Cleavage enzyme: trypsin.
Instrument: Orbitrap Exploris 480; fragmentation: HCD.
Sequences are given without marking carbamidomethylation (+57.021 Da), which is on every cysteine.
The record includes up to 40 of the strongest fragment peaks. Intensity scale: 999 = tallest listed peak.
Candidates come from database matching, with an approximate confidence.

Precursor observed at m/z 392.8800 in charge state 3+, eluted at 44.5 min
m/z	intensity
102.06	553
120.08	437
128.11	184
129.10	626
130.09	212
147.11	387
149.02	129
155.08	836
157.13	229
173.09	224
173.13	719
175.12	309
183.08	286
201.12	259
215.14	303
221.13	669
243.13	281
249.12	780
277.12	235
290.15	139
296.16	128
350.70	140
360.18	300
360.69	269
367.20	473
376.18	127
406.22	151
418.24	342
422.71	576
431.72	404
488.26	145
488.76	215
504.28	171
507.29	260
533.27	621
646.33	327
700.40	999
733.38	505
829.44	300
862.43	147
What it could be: {"VTFEPVKGGDK": "99%"}
Modified residues: none
Chemical formula: C53H85N13O17
Calculated mass: 1175.6186 Da
Error: -0.4 ppm
Explained intensity: 36%
Cleavages seen: 5 of 10
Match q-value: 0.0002
Observed mass: 1175.618 Da
Residues whose order the peaks leave open: V1-T2, P5-K7, G8-D10
Peaks accounted for: imm(E) at 102.06; imm(F) at 120.08; y1-H2O at 129.10; y1-NH3 at 130.09; y1 at 147.11; a2 at 173.13; b2 at 201.12; y7²⁺ at 350.70; y4 at 376.18; y8-H2O²⁺ at 406.22; y9²⁺ at 488.76; y7 at 700.40; y8 at 829.44